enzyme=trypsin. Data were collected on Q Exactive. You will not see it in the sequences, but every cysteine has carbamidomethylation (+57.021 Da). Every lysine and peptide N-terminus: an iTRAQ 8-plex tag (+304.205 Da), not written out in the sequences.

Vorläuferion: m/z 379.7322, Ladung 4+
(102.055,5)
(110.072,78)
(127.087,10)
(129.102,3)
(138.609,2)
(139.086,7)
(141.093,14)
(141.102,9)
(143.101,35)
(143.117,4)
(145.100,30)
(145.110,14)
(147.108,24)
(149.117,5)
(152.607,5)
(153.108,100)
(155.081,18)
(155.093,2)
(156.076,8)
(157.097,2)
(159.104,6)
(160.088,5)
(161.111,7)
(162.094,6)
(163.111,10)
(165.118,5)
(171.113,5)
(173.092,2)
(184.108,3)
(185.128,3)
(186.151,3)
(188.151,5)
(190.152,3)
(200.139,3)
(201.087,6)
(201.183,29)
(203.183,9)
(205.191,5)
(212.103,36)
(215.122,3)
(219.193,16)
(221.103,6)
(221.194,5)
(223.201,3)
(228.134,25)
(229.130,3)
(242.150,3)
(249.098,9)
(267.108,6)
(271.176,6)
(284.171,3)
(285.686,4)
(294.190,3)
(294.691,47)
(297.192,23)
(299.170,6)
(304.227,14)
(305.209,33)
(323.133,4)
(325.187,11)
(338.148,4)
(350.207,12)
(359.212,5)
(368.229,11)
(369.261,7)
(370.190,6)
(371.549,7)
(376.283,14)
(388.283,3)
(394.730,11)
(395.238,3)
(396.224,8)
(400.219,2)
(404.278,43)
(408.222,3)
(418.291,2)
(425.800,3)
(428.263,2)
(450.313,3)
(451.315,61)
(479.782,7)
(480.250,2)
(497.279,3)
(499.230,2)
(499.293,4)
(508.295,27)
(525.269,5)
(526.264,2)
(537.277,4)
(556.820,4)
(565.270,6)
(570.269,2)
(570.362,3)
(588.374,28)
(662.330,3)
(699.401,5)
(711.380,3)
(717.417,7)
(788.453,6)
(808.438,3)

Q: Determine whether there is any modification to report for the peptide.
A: No modification to report.

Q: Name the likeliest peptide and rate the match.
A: VPGGLAEHK (near certain)

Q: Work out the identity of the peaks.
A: immonium H at 110.072; y1 at 451.315; y2^2+ at 294.691; b1 at 404.278; PGG internal at 212.103; cleaved tag at 305.209; y2 at 588.374; y7^2+ at 508.295; GGL internal at 228.134; a1 at 376.283; y3-H2O^2+ at 350.207; PGGL internal at 325.187; y4^2+ at 394.730; PGGLA internal at 396.224; y8^3+ at 371.549; y3 at 717.417; y6^2+ at 479.782; y4 at 788.453; GGLA internal at 299.170; y3-H2O at 699.401; y3^2+ at 359.212; immonium E at 102.055; y8^2+ at 556.820; GLA internal at 242.150; y2-H2O at 570.362